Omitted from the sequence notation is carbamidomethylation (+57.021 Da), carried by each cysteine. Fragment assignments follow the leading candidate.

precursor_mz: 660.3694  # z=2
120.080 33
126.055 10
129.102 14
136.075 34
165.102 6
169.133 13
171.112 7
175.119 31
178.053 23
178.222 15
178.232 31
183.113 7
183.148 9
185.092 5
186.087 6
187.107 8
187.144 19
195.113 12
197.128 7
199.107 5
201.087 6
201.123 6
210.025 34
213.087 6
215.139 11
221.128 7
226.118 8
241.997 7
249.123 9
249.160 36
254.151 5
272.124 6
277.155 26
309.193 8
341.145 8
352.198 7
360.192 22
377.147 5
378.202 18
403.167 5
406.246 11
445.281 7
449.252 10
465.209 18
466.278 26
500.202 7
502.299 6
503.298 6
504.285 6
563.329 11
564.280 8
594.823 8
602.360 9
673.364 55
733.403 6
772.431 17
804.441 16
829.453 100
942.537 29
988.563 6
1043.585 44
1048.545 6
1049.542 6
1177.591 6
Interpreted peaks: 136.075: immonium Y | 171.112: IG internal | 175.119: y1 | 187.144: TI-CO internal | 197.128: TI-H2O internal | 215.139: TI internal | 249.160: a2 | 277.155: b2 | 360.192: b3-H2O | 378.202: b3 | 502.299: y4 | 594.823: y11-H2O 2+ | 673.364: y6 | 772.431: y7 | 829.453: y8 | 942.537: y9 | 1043.585: y10
Peptide: LYTIGVGNLVDR [confident, 99%]
Modifications: none | Chemical formula: C59H98N16O18 | Monoisotopic mass: 1318.7245 Da | Matched intensity: 49% | Backbone bonds with an ion: 7 of 11 | Measured neutral mass: 1318.724 Da | Residues the ladder does not order: L1-Y2, G7-N8, L9-D11

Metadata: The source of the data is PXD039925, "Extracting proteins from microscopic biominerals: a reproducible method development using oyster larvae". Organism(s): Magallana hongkongensis. Larval shell proteins resuspended in 8 M urea, reduced with TCEP, alkylated with iodoacetamide, quenched with DTT, trypsin digested, C18 desalted; nanoLC (Ultimate 3000) with Orbitrap Fusion Lumos MS/MS. Proteolysis: trypsin. Data were collected with HCD fragmentation on Orbitrap Fusion Lumos.